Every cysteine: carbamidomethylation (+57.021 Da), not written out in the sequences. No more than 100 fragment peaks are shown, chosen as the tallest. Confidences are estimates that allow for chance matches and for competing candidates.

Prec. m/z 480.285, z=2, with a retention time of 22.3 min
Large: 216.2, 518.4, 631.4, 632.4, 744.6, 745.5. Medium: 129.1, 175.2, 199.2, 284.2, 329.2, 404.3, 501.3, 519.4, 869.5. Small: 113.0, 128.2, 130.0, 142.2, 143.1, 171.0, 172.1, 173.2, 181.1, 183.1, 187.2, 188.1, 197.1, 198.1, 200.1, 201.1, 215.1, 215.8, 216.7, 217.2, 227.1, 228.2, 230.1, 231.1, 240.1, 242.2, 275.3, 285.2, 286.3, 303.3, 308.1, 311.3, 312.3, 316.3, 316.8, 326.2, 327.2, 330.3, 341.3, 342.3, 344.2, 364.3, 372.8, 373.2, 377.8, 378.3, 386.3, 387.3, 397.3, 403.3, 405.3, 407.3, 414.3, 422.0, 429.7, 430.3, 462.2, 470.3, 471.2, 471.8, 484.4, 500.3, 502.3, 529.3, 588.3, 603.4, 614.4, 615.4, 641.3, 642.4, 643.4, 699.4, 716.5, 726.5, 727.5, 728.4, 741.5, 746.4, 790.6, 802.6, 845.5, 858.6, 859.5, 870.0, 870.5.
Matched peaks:
175.2 y1 +R
303.3 y2 +K
404.3 y3 +T
518.4 y4 +N
631.4 y5 +L
744.6 y6 +L
372.8 y6++
858.6 y7 +N
216.2 b2 +TN
329.2 b3 +L
286.3 y2-NH3
386.3 y3-H2O
387.3 y3-NH3
500.3 y4-H2O
501.3 y4-NH3
614.4 y5-NH3
726.5 y6-H2O
727.5 y6-NH3
198.1 b2-H2O
199.2 b2-NH3
311.3 b3-H2O
312.3 b3-NH3
188.1 a2
405.3 y3 13C
502.3 y4-NH3 13C
519.4 y4 13C
632.4 y5 13C
728.4 y6-NH3 13C
745.5 y6 13C
859.5 y7 13C
Matches: {"TNLLNTKR": 0.99}
Modified residues: none
Calculated monoisotopic mass: 958.5560 Da
Matched intensity: 64%
Order not shown by the fragments: none

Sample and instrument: Sample: Chlamydomonas reinhardtii. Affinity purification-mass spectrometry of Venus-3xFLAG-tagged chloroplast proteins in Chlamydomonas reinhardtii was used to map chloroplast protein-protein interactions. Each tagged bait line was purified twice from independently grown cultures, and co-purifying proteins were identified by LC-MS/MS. Experimental condition: material: cells; genotype: expressing Venus-3xFLAG-tagged chloroplast protein; treatment: anti-FLAG affinity purification; medium: TP medium, air bubbling, 150 umol photons m-2 s-1 light; extract: FLAG pull-down eluate, in-gel tryptic digest. Proteolysis was carried out with trypsin. Measurements were performed with Orbitrap Fusion Lumos as the instrument. Fragments were measured at unit resolution, so match them within 0.5 m/z.